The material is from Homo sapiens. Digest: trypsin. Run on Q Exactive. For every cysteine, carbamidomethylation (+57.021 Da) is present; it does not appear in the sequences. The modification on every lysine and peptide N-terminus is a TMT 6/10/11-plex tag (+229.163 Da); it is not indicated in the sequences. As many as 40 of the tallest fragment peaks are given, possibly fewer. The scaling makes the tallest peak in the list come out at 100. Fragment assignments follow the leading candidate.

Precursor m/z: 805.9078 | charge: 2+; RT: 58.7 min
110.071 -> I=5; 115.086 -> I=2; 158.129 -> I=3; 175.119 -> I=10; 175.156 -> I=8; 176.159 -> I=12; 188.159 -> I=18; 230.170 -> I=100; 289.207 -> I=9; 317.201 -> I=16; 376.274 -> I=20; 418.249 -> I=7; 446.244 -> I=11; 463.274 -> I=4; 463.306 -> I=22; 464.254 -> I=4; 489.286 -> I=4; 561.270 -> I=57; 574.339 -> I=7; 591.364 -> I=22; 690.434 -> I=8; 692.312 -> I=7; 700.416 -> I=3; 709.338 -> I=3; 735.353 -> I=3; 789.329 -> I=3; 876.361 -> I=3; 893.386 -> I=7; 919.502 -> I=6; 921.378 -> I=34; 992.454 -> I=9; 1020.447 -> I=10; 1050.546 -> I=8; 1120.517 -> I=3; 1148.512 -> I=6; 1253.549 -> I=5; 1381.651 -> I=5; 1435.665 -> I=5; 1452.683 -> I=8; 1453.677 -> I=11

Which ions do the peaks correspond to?
230.170 tag ion; 561.270 b3; 921.378 b6; 463.306 y2; 591.364 y3; 376.274 y1; 317.201 b1; 446.244 b2; 1020.447 b7; 992.454 a7; 289.207 a1; 690.434 y4; 1050.546 y7; 418.249 a2; 893.386 a6; 574.339 y3-NH3; 692.312 b4; 919.502 y6; 1148.512 b8; 789.329 b5-H2O; 1120.517 a8

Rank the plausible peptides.
SEDMDNVQSK (prob. 99%)

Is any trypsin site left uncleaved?
Missed cleavages: none.